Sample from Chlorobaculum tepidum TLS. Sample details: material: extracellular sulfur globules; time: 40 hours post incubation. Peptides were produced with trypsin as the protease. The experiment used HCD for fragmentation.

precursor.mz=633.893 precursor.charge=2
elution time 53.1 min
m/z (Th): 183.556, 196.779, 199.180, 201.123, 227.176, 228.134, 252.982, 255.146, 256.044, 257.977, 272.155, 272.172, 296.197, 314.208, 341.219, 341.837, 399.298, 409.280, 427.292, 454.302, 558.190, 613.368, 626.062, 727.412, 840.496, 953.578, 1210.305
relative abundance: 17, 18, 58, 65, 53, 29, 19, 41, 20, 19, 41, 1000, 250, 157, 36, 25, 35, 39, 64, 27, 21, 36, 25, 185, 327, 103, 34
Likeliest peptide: LSLILNIIDPR
Reliability: very strong
Modified residues: none
Theoretical neutral mass: 1265.7707 Da
Bonds covered: 6 of 10
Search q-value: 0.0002
Protein: Magnesium-chelatase 38 kDa subunit (bchI, Q93SW1)
Precursor neutral mass: 1265.771 Da
Residues the ladder does not order: L1-S2, I7-D9, P10-R11
Fragment ions: 272.17 [y2], 840.50 [y7], 296.20 [b3-H2O], 727.41 [y6], 314.21 [b3], 953.58 [y8], 201.12 [b2], 427.29 [b4], 199.18 [int LI-CO], 227.18 [int LI], 255.15 [y2-NH3], 409.28 [b4-H2O], 341.22 [int ILN], 613.37 [y5], 399.30 [a4], 228.13 [int LN], 454.30 [int LILN]